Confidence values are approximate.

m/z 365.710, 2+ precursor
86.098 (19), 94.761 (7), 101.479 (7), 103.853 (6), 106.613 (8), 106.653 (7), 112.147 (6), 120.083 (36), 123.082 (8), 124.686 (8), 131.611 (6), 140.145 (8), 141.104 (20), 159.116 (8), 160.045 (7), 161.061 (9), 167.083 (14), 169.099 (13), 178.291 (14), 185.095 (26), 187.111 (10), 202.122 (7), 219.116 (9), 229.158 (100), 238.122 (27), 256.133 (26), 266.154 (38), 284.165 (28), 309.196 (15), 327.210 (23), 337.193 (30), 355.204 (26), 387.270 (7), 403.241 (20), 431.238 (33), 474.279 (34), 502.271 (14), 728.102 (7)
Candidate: APSVFPL
Probability: 85%
Chemical formula: C36H55N7O9 | Monoisotopic mass: 729.4061 Da | Matched intensity: 76% | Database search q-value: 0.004 | Precursor neutral mass: 729.405 Da | Cleavage: one end was not made by the enzyme | Residues whose order the peaks leave open: A1-P2, P6-L7
Labelled peaks: 86.098 [imm. L/I] | 120.083 [imm. F] | 141.104 [a2] | 159.116 [internal-SV-28] | 167.083 [internal-PS-18] | 169.099 [b2] | 185.095 [internal-PS] | 187.111 [internal-SV] | 229.158 [y2] | 238.122 [b3-18] | 256.133 [b3] | 266.154 [internal-PSV-18] | 284.165 [internal-PSV] | 327.210 [a4] | 337.193 [b4-18] | 355.204 [b4] | 431.238 [internal-PSVF] | 474.279 [a5] | 502.271 [b5]

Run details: Species listed for the study: Homo sapiens and Mus musculus. Conditions of this sample: material: spermatogonia cell line lysate; treatment: control IgG pull-down. Digestion enzyme: trypsin. Acquisition instrument: Orbitrap Fusion Lumos. These are deconvoluted peaks, so an ion of higher charge, the precursor included, can appear at its 1+ m/z.